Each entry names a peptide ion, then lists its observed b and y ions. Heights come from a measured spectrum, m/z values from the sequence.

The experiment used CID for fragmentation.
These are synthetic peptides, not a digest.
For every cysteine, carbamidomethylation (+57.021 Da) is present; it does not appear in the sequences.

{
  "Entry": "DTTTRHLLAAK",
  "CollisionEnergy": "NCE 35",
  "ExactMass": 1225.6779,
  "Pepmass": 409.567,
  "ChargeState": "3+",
  "peaks": [[145.097, 3, "y3^2+"], [147.113, 53, "y1"], [217.082, 103, "b2"], [218.150, 40, "y2"], [258.181, 42, "y5^2+"], [289.187, 75, "y3"], [318.130, 10, "b3"], [326.711, 39, "y6^2+"], [356.672, 133, "b6^2+"], [402.271, 313, "y4"], [404.761, 19, "y7^2+"], [413.214, 19, "b7^2+"], [419.177, 5, "b4"], [455.285, 217, "y8^2+"], [469.756, 123, "b8^2+"], [505.809, 1000, "y9^2+"], [515.355, 140, "y5"], [540.793, 313, "b10^2+"], [556.333, 30, "y10^2+"], [575.278, 48, "b5"], [652.414, 23, "y6"], [712.337, 106, "b6"], [825.421, 7, "b7"], [938.505, 1, "b8"], [1009.543, 1, "b9"]]
}

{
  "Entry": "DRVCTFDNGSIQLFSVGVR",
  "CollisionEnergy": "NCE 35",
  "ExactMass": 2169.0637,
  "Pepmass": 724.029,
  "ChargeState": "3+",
  "peaks": [[259.158, 13, "y5^2+"], [266.121, 17, "b4^2+"], [272.135, 145, "b2"], [274.187, 86, "y2"], [331.209, 416, "y3"], [371.204, 22, "b3"], [389.235, 41, "y7^2+"], [390.179, 15, "b6^2+"], [430.277, 286, "y4"], [453.264, 144, "y8^2+"], [509.806, 115, "y9^2+"], [517.309, 584, "y5"], [531.234, 125, "b4"], [533.225, 251, "b9^2+"], [553.322, 56, "y10^2+"], [576.741, 138, "b10^2+"], [581.833, 95, "y11^2+"], [632.282, 96, "b5"], [633.283, 244, "b11^2+"], [638.854, 182, "y12^2+"], [664.378, 999, "y6"], [696.367, 657, "y13^2+"], [697.312, 524, "b12^2+"], [753.854, 1000, "b13^2+"], [769.902, 100, "y14^2+"], [777.462, 491, "y7"], [779.350, 143, "b6"], [820.426, 107, "y15^2+"], [827.388, 279, "b14^2+"], [870.904, 299, "b15^2+"], [905.520, 609, "y8"], [948.949, 679, "b17^2+"], [949.975, 264, "y17^2+"], [998.483, 622, "b18^2+"], [1008.420, 92, "b8"], [1018.604, 117, "y9"], [1028.026, 86, "y18^2+"], [1065.442, 86, "b9"], [1105.636, 30, "y10"], [1152.474, 120, "b10"], [1162.658, 27, "y11"], [1265.558, 79, "b11"], [1276.701, 9, "y12"], [1391.728, 3, "y13"], [1393.616, 25, "b12"]]
}

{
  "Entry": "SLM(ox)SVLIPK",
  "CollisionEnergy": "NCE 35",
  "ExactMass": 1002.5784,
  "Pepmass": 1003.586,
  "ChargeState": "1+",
  "peaks": [[348.159, 100, "b3"], [357.250, 78, "y3"], [435.191, 33, "b4"], [470.334, 191, "y4"], [534.259, 227, "b5"], [569.402, 20, "y5"], [647.343, 1000, "b6"], [656.434, 34, "y6"], [760.427, 721, "b7"], [803.470, 32, "y7"], [857.480, 35, "b8"], [916.554, 5, "y8"]]
}

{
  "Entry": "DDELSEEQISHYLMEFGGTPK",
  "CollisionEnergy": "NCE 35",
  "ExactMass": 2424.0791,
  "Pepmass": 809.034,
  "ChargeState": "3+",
  "peaks": [[231.061, 32, "b2"], [244.166, 88, "y2"], [345.213, 169, "y3"], [360.104, 248, "b3"], [368.187, 5, "y7^2+"], [402.235, 54, "y4"], [433.707, 53, "y8^2+"], [459.256, 237, "y5"], [473.188, 253, "b4"], [490.250, 12, "y9^2+"], [560.220, 88, "b5"], [571.781, 9, "y10^2+"], [606.325, 437, "y6"], [640.311, 476, "y11^2+"], [642.273, 136, "b11^2+"], [683.827, 299, "y12^2+"], [689.262, 59, "b6"], [723.805, 407, "b12^2+"], [735.367, 541, "y7"], [740.369, 114, "y13^2+"], [780.347, 890, "b13^2+"], [818.305, 28, "b7"], [845.867, 468, "b14^2+"], [866.408, 1000, "y8"], [868.919, 256, "y15^2+"], [946.364, 56, "b8"], [979.492, 137, "y9"], [1012.433, 329, "b17^2+"], [1059.448, 112, "b9"], [1142.555, 40, "y10"], [1146.480, 189, "b10"], [1283.539, 74, "b11"], [1366.646, 10, "y12"], [1446.602, 109, "b12"], [1559.686, 103, "b13"], [1690.726, 27, "b14"]]
}

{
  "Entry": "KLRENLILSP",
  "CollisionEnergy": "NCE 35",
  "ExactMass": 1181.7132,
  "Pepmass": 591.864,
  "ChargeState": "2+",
  "peaks": [[203.103, 42, "y2"], [242.186, 23, "b2"], [316.187, 10, "y3"], [321.190, 5, "b5^2+"], [398.287, 8, "b3"], [429.271, 7, "y4"], [434.274, 44, "b7^2+"], [471.274, 79, "y8^2+"], [490.816, 188, "b8^2+"], [527.330, 21, "b4"], [527.816, 21, "y9^2+"], [534.332, 1000, "b9^2+"], [542.355, 12, "y5"], [641.373, 6, "b5"], [656.398, 2, "y6"], [754.457, 23, "b6"], [785.440, 3, "y7"], [867.541, 61, "b7"], [941.541, 1, "y8"], [980.625, 96, "b8"], [1054.625, 7, "y9"], [1067.657, 43, "b9"]]
}